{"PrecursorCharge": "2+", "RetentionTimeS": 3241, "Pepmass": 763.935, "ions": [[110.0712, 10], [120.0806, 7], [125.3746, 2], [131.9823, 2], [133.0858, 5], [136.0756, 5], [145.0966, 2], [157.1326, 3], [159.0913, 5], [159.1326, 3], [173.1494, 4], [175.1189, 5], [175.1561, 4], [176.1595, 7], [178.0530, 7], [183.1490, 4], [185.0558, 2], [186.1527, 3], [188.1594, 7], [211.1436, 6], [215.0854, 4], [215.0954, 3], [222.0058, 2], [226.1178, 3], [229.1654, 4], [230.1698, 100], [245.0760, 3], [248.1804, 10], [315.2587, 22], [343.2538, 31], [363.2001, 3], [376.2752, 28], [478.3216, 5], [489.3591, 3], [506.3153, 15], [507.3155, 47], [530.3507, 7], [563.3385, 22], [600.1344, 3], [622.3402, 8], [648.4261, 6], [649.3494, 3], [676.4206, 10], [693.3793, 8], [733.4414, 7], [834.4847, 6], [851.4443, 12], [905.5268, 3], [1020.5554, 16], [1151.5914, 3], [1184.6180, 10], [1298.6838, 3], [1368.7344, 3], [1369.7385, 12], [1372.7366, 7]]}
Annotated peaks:
y1 +K[TMT6plex]: 376.2752
y2 +M: 507.3155
y3 +D: 622.3402
y4 +A: 693.3793
y6 +GT: 851.4443
y9 +YGL: 1184.6180
b1 +[TMT6plex]-L: 343.2538
b2 +Y: 506.3153
b3 +G: 563.3385
b4 +L: 676.4206
b5 +G: 733.4414
b6 +T: 834.4847
b7 +A: 905.5268
b8 +D: 1020.5554
b9 +M: 1151.5914
a1: 315.2587
a2: 478.3216
a4: 648.4261
imm Y: 136.0756
whole tag: 230.1698
Peptide matches: {"[TMT6plex]-LYGLGTADMK[TMT6plex]": "near certain"}
Formula: C63[13C]8H117N13[15N]2O19S | Calculated monoisotopic mass: 1525.8580 Da | Bonds covered: 9 of 9 | Observed mass: 1525.855 Da | Order not fixed by the main ion series: none

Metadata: Proteins were proteolysed with trypsin.